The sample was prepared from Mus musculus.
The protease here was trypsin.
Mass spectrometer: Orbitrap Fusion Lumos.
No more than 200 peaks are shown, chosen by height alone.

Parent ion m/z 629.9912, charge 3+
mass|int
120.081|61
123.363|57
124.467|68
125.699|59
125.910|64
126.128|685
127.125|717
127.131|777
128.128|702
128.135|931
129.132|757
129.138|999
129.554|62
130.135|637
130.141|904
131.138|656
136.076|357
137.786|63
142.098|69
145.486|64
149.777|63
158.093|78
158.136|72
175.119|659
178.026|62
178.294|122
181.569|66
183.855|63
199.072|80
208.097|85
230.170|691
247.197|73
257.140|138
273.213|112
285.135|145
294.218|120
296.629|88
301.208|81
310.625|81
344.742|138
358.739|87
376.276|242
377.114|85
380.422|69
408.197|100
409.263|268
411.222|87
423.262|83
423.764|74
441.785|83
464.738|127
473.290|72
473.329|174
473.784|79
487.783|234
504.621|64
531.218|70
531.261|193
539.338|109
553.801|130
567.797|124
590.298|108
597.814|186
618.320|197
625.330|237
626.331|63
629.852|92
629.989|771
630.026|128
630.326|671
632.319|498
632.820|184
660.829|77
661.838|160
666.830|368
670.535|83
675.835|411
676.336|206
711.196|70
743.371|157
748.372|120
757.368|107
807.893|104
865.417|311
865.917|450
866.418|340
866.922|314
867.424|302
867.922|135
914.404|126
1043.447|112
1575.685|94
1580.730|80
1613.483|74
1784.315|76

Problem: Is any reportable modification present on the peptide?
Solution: Yes. Modification list: a TMT 6/10/11-plex tag on the N-terminus, a TMT 6/10/11-plex tag on K1 and carbamidomethylation on C5.

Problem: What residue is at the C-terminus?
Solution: Arginine, symbol R.

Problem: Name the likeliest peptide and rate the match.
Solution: (tmt)-K(tmt)EEEC(cam)ESYTVR
How sure: 99%

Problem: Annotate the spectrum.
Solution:
mz,ion
126.128,reporter ion
127.125,reporter ion
127.131,reporter ion
128.128,reporter ion
128.135,reporter ion
129.132,reporter ion
129.138,reporter ion
130.135,reporter ion
130.141,reporter ion
131.138,reporter ion
136.076,imm Y
158.093,y1-NH3
175.119,y1
230.170,intact tag
294.218,b1^2
358.739,b2^2
377.114,internal-C(cam)ES
423.262,b3^2
423.764,b3^2+i
487.783,b4^2
567.797,b5^2
625.330,y5
626.331,y5+i
629.989,precursor^3
630.326,precursor^3+i
632.319,b6^2
632.820,b6^2+i
666.830,b7-H2O^2
675.835,b7^2
676.336,b7^2+i
757.368,b8^2
807.893,b9^2
914.404,y7
1043.447,y8

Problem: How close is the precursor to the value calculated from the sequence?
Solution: By calculation the m/z is 629.9889, which means an error of +3.6 ppm.

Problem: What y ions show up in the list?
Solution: y1, y5, y7 and y8.